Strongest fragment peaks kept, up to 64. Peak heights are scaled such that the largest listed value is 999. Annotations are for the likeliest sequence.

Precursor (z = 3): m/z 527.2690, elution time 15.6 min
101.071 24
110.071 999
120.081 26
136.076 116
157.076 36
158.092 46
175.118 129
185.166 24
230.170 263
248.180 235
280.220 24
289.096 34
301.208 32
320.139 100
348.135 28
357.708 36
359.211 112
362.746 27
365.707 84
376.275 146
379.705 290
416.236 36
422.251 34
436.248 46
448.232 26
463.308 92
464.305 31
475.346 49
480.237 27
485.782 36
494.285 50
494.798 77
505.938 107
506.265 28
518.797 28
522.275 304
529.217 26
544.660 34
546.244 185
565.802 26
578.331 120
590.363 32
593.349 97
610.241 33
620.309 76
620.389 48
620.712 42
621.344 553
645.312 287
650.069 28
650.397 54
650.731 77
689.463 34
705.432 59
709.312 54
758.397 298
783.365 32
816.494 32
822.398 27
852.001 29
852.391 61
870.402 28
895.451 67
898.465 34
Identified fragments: {"110.071": "imm(H)", "621.344": "b3+", "522.275": "b2+", "758.397": "b4+", "379.705": "b4++", "645.312": "y5-CH4SO+", "230.170": "whole tag", "546.244": "y4-CH4SO+", "175.118": "y1+", "136.076": "imm(Y)", "359.211": "b1+", "505.938": "precursor-CH4SO+++", "593.349": "a3+", "895.451": "y7-CH4SO+", "709.312": "y5+", "494.285": "a2+", "436.248": "b5++", "158.092": "y1-NH3+", "485.782": "b6++", "289.096": "int. C[Carbamidomethyl]Q", "610.241": "y4+", "480.237": "y7++", "822.398": "y6+", "565.802": "b7++", "448.232": "y7-CH4SO++", "101.071": "imm(Q)"}
Proposed sequence: [TMT6plex]-EYVHLVC[Carbamidomethyl]QM[Oxidation]R (99%)
Monoisotopic mass: 1578.7850 Da
Explained intensity: 68%
Measured neutral mass: 1578.785 Da
Order taken from the database: Q8-M9

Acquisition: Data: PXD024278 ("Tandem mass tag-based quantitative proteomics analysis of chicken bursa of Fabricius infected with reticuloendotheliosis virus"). Origin (species): Gallus gallus. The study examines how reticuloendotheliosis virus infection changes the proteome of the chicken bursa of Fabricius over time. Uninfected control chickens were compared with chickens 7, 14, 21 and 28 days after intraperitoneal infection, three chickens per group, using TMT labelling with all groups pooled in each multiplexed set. Sample conditions: strain: specific-pathogen-free chicken; material: bursa of Fabricius; fraction: 5. The enzyme used for digestion was trypsin. For these measurements the instrument was Q Exactive Plus and fragmentation was done by HCD.